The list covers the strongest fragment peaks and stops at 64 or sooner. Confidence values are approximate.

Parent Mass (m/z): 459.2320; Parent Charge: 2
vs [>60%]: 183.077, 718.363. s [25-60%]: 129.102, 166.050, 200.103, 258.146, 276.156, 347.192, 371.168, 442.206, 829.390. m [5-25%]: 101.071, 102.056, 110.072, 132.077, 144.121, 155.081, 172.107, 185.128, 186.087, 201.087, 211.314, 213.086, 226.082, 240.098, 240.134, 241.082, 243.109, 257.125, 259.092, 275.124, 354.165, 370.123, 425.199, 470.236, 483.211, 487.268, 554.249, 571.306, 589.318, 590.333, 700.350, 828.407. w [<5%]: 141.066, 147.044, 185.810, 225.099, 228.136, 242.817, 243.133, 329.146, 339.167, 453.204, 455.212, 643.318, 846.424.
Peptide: AQEELAEK
Confidence: near certain, 99%
PTMs: none | Elemental formula: C38H64N10O16 | Monoisotopic mass: 916.4502 Da | Precursor mass error: -0.8 ppm | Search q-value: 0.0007 | Taxon: Bacillus subtilis | Measured neutral mass: 916.449 Da
Ion assignments: 276.16: y(2), 347.19: y(3), 589.32: y(5), 718.36: y(6), 846.42: y(7), 200.10: b(2), 329.15: b(3), 129.10: y(1)-H2O, 258.15: y(2)-H2O, 571.31: y(5)-H2O, 700.35: y(6)-H2O, 828.41: y(7)-H2O, 829.39: y(7)-NH3, 183.08: b(2)-NH3, 554.25: b(5)-NH3, 172.11: a(2), 185.13: int LA, 201.09: int AE, 241.08: int EE-H2O, 243.13: int EL, 259.09: int EE, 101.07: Imm-Q, 102.06: Imm-E

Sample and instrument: The sample derives from Bacillus subtilis subsp. subtilis str. 168. Conditions of this sample: strain: 168. Proteolysis: trypsin. The spectra were recorded on Q Exactive.